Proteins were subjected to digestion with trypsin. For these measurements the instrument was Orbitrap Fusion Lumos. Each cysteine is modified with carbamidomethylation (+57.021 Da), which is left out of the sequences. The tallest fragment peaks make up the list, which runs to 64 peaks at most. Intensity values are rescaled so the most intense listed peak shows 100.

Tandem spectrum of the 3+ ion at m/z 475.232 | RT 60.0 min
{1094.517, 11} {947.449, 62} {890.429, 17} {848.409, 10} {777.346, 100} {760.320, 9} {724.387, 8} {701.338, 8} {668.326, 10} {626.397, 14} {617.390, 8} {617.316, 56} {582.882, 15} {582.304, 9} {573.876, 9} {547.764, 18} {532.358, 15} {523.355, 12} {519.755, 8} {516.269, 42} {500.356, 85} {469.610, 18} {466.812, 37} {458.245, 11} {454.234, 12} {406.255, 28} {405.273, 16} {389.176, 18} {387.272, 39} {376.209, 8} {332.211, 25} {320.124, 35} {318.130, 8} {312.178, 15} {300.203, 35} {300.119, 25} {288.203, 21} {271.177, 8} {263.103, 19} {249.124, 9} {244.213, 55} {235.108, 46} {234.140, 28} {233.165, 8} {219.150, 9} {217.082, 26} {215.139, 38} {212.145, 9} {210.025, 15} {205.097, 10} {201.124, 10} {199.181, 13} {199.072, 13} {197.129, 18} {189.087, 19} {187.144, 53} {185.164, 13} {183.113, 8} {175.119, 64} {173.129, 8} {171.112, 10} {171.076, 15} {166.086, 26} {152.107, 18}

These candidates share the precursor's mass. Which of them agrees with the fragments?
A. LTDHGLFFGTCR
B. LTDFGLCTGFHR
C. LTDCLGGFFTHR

Option B.

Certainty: firm
Identified fragments: 175.119: y1+; 187.144: a2+; 197.129: b2-H2O+; 215.139: b2+; 312.178: y2+; 320.124: internal-DFG; 389.176: y6++; 516.269: y4+; 547.764: y9++; 617.316: y5+; 760.320: y6-NH3+; 777.346: y6+; 890.429: y7+; 947.449: y8+; 1094.517: y9+